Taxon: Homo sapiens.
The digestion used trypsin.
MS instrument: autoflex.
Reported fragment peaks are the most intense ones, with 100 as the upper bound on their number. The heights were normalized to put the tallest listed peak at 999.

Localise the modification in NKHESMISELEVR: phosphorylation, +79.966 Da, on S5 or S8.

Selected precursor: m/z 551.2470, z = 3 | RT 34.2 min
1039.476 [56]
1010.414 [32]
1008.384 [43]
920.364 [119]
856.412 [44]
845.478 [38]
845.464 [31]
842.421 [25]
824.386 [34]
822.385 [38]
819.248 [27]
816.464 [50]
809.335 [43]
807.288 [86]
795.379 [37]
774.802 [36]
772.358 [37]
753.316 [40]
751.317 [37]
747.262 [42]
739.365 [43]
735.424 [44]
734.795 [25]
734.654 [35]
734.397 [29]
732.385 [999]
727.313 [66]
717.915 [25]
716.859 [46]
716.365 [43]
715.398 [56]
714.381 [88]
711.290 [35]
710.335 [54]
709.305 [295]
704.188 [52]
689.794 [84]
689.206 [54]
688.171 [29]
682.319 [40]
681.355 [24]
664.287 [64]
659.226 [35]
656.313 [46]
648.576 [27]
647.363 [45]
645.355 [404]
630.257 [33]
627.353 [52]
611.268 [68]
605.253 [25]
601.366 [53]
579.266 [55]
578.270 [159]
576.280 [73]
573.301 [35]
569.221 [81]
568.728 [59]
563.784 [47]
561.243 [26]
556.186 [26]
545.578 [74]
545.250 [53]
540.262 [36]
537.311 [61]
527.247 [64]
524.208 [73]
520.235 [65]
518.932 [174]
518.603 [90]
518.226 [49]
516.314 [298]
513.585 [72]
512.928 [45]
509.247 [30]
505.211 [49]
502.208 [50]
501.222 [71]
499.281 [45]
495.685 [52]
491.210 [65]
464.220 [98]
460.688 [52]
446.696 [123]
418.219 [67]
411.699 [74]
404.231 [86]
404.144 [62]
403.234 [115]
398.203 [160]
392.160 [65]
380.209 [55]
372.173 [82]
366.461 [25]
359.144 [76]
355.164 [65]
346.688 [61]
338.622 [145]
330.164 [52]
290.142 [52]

Modified at S5: NKHES(ph)MISELEVR. ion(s): b5++ at 338.622, y6 at 732.385 and b7 at 920.364 | fits: S5 | does not fit: S8.

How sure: 99%
Fragment annotation: 330.164 = internal ISE; 338.622 = b5++; 355.164 = b6-H3PO4++; 380.209 = b3; 403.234 = y3; 404.144 = b6++; 411.699 = b7-H3PO4++; 460.688 = b7++; 495.685 = b8-NH3++; 499.281 = y4-NH3; 509.247 = b4; 516.314 = y4; 518.603 = parent-H3PO4+++; 545.250 = parent-H2O+++; 545.578 = parent-NH3+++; 568.728 = b9++; 576.280 = b10-H3PO4++; 578.270 = b5-H3PO4; 627.353 = y5-H2O; 645.355 = y5; 656.313 = y11-H3PO4++; 659.226 = b5-NH3; 689.794 = b11++; 709.305 = b6-H3PO4; 714.381 = y6-H2O; 732.385 = y6; 807.288 = b6; 822.385 = b7-H3PO4; 845.478 = y7; 920.364 = b7